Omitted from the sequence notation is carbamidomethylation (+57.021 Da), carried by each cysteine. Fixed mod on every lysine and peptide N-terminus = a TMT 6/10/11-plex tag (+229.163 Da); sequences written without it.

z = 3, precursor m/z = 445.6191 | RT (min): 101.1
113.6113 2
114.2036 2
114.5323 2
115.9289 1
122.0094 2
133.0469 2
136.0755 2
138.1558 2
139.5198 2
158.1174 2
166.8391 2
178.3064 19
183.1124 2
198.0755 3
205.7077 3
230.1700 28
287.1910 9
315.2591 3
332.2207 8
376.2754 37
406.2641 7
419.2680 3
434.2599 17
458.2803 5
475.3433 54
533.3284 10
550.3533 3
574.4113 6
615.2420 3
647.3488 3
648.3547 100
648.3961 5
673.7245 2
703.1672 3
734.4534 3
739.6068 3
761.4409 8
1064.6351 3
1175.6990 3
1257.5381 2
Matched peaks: 376.2754 is y1 +K, 475.3433 is y2 +V, 574.4113 is y3 +V, 287.1910 is b1 +G, 434.2599 is b2 +F, 533.3284 is b3 +V, 648.3547 is b4 +D, 761.4409 is b5 +L, 406.2641 is a2, 230.1700 is whole tag
Matches:
1. GFVDLVVK: firm
Mods: only the fixed ones
Formula: C58[13C]8H109N11[15N]2O15
Monoisotopic mass: 1333.8375 Da
Precursor mass error: -1.5 ppm
Bonds covered: 7 of 7
Protein's organism: Mus musculus
Precursor neutral mass: 1333.835 Da

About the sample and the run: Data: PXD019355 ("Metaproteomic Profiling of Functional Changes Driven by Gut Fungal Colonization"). The sample comes from Mus musculus. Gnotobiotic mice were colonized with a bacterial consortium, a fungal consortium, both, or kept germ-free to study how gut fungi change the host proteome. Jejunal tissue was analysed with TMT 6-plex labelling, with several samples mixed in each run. The sample: material: jejunal tissue. enzyme=trypsin. Fragmentation: HCD; instrument: Orbitrap Fusion Lumos.